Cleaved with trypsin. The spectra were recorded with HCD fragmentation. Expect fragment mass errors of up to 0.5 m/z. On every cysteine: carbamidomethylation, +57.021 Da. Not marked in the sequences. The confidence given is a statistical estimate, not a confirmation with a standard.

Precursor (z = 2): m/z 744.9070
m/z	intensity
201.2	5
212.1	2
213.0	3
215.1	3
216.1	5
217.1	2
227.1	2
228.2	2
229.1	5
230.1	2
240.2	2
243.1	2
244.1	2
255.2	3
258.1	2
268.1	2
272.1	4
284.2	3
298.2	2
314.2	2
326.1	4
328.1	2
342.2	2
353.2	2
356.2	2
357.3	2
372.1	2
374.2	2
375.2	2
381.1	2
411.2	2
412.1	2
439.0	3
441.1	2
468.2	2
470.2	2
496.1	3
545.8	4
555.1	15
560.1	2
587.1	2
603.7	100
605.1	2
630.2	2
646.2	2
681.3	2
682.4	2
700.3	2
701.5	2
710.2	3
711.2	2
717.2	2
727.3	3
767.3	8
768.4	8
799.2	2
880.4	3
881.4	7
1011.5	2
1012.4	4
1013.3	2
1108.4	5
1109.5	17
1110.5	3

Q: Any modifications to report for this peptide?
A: Nope.

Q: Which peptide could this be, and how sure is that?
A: {"IGLPPMIGSGFFPR": "99%"}

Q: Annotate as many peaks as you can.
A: y2-NH3 255.2 | y2 272.1 | b3 284.2 | a4 353.2 | b4 381.1 | y10++ 555.1 | y11++ 603.7 | y6 710.2 | y7 767.3 | y8 880.4 | y10 1108.4

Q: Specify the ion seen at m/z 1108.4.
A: The ion y10 gives the peak at m/z 1108.4; it corresponds to the last 10 residues (PMIGSGFFPR), charge 1+.

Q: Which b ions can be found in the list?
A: b3 and b4.

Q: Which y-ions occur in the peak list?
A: y2, y6, y7, y8, y10 and y11.